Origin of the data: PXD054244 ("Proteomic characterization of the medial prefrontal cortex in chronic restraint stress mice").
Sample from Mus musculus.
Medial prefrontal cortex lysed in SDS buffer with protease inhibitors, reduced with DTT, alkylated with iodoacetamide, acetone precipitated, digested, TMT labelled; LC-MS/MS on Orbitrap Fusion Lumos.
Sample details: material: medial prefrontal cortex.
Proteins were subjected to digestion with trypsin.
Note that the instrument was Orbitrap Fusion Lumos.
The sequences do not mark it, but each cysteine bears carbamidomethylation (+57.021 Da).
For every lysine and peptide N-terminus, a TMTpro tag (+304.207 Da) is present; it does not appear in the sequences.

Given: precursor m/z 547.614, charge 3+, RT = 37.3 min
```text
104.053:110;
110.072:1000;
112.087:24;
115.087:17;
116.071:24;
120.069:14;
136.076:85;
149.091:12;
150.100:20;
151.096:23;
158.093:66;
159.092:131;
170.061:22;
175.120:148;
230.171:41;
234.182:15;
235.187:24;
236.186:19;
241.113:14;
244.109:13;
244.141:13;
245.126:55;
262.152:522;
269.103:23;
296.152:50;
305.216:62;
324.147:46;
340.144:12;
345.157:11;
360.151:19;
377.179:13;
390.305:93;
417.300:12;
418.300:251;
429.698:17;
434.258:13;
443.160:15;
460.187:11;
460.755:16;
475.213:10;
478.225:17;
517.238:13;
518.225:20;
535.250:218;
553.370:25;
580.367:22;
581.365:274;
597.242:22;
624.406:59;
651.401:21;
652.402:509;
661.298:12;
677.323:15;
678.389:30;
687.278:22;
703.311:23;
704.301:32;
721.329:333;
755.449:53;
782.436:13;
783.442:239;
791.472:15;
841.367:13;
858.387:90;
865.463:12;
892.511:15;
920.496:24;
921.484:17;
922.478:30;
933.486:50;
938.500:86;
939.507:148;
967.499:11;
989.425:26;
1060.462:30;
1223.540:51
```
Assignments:
y1 +R	175.120
y2 +S	262.152
y3 +D	377.179
y4 +T	478.225
y5 +G	535.250
y6 +W	721.329
y7 +H	858.387
y7++	429.698
y8 +M	989.425
y9 +A	1060.462
y10 +Y	1223.540
b1 +I	418.300
b2 +Y	581.365
b3 +A	652.402
b4 +M	783.442
b5 +H	920.496
b5++	460.755
y1-NH3	158.093
y2-H2O	244.141
y2-NH3	245.126
y3-NH3	360.151
y5-H2O	517.238
y5-NH3	518.225
y6-NH3	704.301
y7-NH3	841.367
a1	390.305
a2	553.370
a3	624.406
a4	755.449
a5	892.511
int. WG	244.109
int. HW-CO	296.152
int. HW	324.147
int. AMH	340.144
int. WGT	345.157
int. WGTD	460.187
M immonium	104.053
H immonium	110.072
R-NH3 immonium	112.087
Y immonium	136.076
W immonium	159.092
intact tag	305.216
Candidate sequences: {"IYAMHWGTDSR": "99%"}
Modifications: only the fixed ones; Theoretical neutral mass: 1639.8102 Da; Share of listed intensity explained: 85%; Backbone bonds with an ion: 10 of 10; Residues whose order the peaks leave open: none